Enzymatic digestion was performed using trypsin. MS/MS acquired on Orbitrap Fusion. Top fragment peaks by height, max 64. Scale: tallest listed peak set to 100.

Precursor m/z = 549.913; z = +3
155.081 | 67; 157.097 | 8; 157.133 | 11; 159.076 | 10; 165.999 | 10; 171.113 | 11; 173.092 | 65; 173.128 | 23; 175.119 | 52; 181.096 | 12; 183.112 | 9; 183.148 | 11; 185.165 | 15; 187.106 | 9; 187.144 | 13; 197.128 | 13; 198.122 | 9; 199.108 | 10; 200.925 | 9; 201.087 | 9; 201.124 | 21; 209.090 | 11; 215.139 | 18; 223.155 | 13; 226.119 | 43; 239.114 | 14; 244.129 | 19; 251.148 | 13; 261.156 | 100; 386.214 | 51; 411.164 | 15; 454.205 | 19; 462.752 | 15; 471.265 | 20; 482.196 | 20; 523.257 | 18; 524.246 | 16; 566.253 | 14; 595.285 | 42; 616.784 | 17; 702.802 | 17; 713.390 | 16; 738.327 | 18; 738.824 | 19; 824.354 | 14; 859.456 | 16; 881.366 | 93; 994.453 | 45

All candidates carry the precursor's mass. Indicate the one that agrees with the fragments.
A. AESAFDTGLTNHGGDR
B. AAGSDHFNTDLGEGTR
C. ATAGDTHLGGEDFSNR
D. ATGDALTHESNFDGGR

The answer is C. Matched ions (b and y): 2 for A, 1 for B, 11 for C and 5 for D.

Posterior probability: 0.90
Matched peaks:
- 155.081: b2-H2O
- 171.113: internal LG
- 173.092: b2
- 175.119: y1
- 223.155: internal HL-CO
- 226.119: b3-H2O
- 239.114: internal TH
- 244.129: b3
- 251.148: internal HL
- 411.164: internal GDTH
- 523.257: y4
- 566.253: y10++
- 616.784: y11++
- 702.802: y13++
- 738.327: y14++
- 738.824: y14++ 13C
- 824.354: y7
- 881.366: y8
- 994.453: y9